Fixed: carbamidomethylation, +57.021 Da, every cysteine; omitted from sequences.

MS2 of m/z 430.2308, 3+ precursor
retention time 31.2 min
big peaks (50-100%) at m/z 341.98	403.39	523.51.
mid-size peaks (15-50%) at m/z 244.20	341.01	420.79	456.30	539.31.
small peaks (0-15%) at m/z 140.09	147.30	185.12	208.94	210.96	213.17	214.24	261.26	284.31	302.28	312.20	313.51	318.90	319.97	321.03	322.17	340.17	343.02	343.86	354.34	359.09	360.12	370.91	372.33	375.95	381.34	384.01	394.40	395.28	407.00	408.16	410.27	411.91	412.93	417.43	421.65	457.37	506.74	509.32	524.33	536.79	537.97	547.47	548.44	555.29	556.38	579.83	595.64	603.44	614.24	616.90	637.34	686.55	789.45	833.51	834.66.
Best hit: VLKEDTFPDPK
Conf.: 0.99
Alternatives: n/a
Mods: none
Elemental formula: C59H93N13O19
Theoretical neutral mass: 1287.6711 Da
Explained intensity: 33%
Identified fragments: 147.30 = y1, 213.17 = b2, 244.20 = y2, 302.28 = y5++, 410.27 = y7++, 417.43 = b7++, 456.30 = y4, 457.37 = y4 13C, 523.51 = b9++, 603.44 = y5, 686.55 = b6, 833.51 = b7, 834.66 = b7 13C

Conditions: Material from Canis lupus familiaris was analysed. The digest was prepared with trypsin. How were the spectra acquired? On LTQ Orbitrap Elite, using CID. Fragment m/z values are accurate only to about 0.5.